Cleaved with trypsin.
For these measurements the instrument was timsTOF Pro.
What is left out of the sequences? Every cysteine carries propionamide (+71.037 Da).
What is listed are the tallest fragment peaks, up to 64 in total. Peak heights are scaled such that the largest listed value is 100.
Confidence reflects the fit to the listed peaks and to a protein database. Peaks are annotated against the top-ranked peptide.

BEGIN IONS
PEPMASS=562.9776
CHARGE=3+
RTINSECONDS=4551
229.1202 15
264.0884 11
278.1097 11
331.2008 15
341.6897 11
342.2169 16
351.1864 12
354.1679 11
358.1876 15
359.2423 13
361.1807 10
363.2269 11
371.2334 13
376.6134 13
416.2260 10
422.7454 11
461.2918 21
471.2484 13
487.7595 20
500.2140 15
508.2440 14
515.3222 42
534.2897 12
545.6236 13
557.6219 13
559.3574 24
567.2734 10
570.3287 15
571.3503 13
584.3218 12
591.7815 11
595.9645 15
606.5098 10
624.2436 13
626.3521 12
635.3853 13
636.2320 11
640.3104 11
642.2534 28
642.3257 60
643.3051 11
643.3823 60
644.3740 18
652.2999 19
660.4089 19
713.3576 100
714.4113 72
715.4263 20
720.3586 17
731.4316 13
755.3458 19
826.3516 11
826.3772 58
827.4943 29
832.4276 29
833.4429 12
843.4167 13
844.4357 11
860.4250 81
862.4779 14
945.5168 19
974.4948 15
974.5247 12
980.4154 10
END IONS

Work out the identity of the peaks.
331.2008 → y3
515.3222 → y5
643.3823 → y6
714.4113 → y7
827.4943 → y8
642.3257 → b5
713.3576 → b6
860.4250 → b7
626.3521 → y6-NH3

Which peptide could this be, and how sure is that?
#1 RQELDAFLAQALSPK (almost certain, 99%)

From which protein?
Constitutive coactivator of PPAR-gamma-like protein 1 (FAM120A, Q9NZB2), residues 733 to 747.